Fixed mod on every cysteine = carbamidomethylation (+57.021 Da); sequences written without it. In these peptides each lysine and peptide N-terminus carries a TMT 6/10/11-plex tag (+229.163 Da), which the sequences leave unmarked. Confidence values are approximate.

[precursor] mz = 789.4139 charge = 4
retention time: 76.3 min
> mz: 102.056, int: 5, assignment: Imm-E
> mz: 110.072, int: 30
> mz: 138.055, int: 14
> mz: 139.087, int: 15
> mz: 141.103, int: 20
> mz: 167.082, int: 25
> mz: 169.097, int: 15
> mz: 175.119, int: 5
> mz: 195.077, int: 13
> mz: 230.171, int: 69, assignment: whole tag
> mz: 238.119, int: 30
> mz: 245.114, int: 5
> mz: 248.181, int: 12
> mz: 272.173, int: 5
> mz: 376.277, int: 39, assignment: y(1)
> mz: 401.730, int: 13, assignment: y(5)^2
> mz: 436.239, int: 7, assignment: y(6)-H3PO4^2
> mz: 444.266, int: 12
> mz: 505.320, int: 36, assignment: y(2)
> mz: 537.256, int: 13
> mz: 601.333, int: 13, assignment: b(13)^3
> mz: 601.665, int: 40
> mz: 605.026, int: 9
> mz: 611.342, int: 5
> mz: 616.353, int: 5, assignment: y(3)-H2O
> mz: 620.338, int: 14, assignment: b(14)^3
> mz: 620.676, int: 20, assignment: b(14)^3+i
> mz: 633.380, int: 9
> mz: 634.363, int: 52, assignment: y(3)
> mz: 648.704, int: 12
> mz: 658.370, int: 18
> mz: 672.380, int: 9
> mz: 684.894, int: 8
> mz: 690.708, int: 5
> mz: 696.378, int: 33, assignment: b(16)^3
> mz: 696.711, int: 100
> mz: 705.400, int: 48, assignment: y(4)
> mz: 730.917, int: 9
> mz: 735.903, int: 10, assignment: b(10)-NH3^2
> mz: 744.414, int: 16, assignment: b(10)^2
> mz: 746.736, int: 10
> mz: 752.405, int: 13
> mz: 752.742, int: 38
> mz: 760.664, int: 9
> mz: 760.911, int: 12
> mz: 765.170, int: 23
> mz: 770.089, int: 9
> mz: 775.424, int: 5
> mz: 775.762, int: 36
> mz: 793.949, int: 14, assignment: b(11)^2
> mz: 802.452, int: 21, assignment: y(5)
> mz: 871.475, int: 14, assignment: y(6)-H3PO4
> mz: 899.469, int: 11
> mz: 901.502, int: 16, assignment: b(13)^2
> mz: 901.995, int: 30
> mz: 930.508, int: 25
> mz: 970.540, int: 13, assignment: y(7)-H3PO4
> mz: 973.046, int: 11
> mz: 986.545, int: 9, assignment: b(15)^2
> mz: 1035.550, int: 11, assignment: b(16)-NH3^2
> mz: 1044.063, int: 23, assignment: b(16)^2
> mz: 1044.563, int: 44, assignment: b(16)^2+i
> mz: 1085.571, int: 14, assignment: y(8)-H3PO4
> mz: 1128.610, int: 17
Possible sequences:
* GSGREEEKGVVTNGLDVS[Phospho]PAEEK (firm, 99%)
Modified residues: phosphorylation on S18 | Precursor error: +3.2 ppm | Intensity explained: 45% | Taxon: Mus musculus

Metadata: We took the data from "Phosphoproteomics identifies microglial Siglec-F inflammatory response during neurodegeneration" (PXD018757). Species: Mus musculus. The sample: method: TMT labelled, phosphopeptide enrichment, LC-MS/MS. The sample was digested using trypsin. Fragmentation = HCD.